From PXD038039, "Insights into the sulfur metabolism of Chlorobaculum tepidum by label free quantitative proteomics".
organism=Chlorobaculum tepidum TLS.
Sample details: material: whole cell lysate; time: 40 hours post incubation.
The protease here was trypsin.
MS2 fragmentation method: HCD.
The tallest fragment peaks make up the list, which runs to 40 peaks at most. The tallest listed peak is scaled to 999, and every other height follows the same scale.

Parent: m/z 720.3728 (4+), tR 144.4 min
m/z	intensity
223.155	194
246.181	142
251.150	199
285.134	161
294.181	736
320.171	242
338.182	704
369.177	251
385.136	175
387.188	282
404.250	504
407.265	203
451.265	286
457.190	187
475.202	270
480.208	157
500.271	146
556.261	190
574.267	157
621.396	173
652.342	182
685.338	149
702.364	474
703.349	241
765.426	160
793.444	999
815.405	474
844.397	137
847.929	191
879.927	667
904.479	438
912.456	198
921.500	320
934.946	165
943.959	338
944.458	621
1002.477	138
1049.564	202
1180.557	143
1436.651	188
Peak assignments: [(294.181, "y2"), (407.265, "y3"), (621.396, "y5"), (793.444, "y7"), (921.500, "y8"), (1049.564, "y10"), (338.182, "b3"), (451.265, "b4"), (652.342, "b6"), (765.426, "b7"), (815.405, "b14++"), (879.927, "b15++"), (943.959, "b17++"), (904.479, "y8-NH3"), (320.171, "b3-H2O"), (934.946, "b17-H2O++"), (223.155, "internal-HL-CO"), (251.150, "internal-HL"), (387.188, "internal-GDTL"), (944.458, "b17++ isotope")]
Match: ISHLSNLTM[+15.9949]RPFTDEAGAQGDTLIFK, probability 90%
Elemental formula: C126H200N34O41S
Bonds covered: 13 of 25
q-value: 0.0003
Protein's organism: Chlorobaculum tepidum